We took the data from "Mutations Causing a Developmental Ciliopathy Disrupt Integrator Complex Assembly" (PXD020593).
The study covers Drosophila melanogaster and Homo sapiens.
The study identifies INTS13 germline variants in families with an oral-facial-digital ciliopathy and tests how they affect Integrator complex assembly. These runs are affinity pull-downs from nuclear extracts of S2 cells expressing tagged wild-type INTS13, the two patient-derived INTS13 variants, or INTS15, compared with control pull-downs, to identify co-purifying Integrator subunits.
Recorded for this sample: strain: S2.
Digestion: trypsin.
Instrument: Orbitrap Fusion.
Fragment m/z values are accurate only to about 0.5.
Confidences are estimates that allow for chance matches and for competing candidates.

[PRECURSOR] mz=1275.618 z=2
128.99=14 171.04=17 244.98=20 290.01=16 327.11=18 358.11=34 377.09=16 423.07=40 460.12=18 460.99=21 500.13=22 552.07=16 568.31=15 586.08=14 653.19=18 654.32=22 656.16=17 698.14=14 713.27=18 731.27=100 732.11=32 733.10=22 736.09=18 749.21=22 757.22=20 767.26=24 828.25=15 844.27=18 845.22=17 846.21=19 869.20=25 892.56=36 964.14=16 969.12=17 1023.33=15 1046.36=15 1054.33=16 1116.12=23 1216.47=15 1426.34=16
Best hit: VYC(cam)ESQPM(ox)LPLGLSDIPGEAMVK (prob. 90%)
Modified residues: carbamidomethylation on C3 and oxidation on M8
Calculated mass: 2549.2216 Da
Explained intensity: 46%
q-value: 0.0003
Measured neutral mass: 2549.221 Da
Fragment matches: 377.09 (y3), 731.27 (y7), 844.27 (y8), 1046.36 (y10), 1216.47 (y12), 892.56 (y17 2+), 423.07 (b3), 552.07 (b4), 767.26 (b6), 128.99 (y1-H2O), 713.27 (y7-H2O), 244.98 (b2-H2O), 749.21 (b6-H2O), 846.21 (b7-H2O), 732.11 (y7 isotope)